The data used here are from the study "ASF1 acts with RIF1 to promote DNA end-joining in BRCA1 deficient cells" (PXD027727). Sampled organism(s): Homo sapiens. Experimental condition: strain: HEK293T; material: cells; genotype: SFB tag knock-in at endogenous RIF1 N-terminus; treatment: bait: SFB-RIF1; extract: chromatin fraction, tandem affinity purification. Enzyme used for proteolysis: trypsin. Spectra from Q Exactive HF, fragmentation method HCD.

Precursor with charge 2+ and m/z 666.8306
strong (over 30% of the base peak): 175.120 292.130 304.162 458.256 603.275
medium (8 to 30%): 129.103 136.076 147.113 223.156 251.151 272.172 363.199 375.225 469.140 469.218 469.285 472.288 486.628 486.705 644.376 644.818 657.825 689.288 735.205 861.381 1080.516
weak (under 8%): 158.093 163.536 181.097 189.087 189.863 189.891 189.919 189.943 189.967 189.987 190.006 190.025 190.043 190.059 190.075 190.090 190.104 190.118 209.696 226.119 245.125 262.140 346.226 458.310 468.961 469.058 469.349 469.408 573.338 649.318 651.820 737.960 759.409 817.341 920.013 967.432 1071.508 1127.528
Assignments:
175.120,y1 +R
472.288,y4 +PLS
573.338,y5 +T
644.376,y6 +A
759.409,y7 +D
458.256,y8²⁺ +R
189.087,b2 +ST
689.288,b6
861.381,b8 +AT
1071.508,b10 +PL
158.093,y1-NH3
245.125,y2-NH3
657.825,p-H2O²⁺
Candidate: STNDRDATPLSR (0.99)
PTMs: none
Elemental formula: C52H89N19O22
Intensity explained: 27%
Backbone bonds with an ion: 8 of 11
Source protein: Nucleosome-remodeling factor subunit BPTF (BPTF, Q12830)
Residues: 1386-1397
Organism: Homo sapiens
Neutral mass: 1331.647 Da